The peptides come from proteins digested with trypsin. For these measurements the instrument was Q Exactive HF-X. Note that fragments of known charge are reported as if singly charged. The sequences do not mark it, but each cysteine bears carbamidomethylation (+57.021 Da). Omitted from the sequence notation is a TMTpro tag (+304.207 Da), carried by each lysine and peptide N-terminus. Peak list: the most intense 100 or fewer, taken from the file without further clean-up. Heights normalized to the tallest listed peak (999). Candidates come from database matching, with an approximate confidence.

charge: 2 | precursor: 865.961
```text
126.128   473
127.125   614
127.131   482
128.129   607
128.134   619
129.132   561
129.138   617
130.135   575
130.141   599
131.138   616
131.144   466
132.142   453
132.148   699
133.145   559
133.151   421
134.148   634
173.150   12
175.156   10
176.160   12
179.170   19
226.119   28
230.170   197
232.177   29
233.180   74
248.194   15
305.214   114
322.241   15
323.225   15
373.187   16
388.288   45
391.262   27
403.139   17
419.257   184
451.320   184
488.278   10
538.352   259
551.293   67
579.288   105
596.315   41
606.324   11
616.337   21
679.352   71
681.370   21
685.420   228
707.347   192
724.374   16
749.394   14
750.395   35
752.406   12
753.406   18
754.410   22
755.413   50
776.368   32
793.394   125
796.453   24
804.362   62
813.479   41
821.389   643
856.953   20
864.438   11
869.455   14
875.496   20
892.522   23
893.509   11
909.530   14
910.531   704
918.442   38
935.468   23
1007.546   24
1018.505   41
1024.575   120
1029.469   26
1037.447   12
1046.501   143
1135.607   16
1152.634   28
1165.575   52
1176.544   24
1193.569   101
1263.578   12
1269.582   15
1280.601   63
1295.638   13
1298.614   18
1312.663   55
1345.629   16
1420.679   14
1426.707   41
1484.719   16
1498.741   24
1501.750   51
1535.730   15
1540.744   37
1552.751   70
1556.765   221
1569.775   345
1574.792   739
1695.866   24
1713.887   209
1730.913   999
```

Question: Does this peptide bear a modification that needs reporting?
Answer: None.

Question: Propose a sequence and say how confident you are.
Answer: NCQNPQFSK
Match probability: 0.99

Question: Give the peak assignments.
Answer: 1730.913 (p) | 910.531 (y5) | 132.148 (reporter) | 821.389 (b4) | 134.148 (reporter) | 128.134 (reporter) | 129.138 (reporter) | 131.138 (reporter) | 127.125 (reporter) | 128.129 (reporter) | 130.141 (reporter) | 130.135 (reporter) | 129.132 (reporter) | 133.145 (reporter) | 127.131 (reporter) | 126.128 (reporter) | 131.144 (reporter) | 132.142 (reporter) | 133.151 (reporter) | 538.352 (y2) | 685.420 (y3) | 707.347 (b3) | 419.257 (b1) | 451.320 (y1) | 1046.501 (b6) | 793.394 (a4) | 1024.575 (y6) | 305.214 (cleaved tag) | 579.288 (b2) | 1193.569 (b7) | 679.352 (a3) | 551.293 (a2) | 1280.601 (b8) | 804.362 (b4-NH3) | 1312.663 (y8) | 1165.575 (a7) | 813.479 (y4) | 1018.505 (a6) | 918.442 (b5) | 1152.634 (y7) | 226.119 (int(PQ)) | 391.262 (a1) | 1029.469 (b6-NH3) | 1176.544 (b7-NH3) | 1007.546 (y6-NH3) | 796.453 (y4-NH3) | 892.522 (y5-H2O) | 856.953 (p-H2O^2+) | 403.139 (int(CQN)) | 1135.607 (y7-NH3) | 373.187 (int(PQF)) | 1295.638 (y8-NH3) | 1263.578 (b8-NH3) | 893.509 (y5-NH3)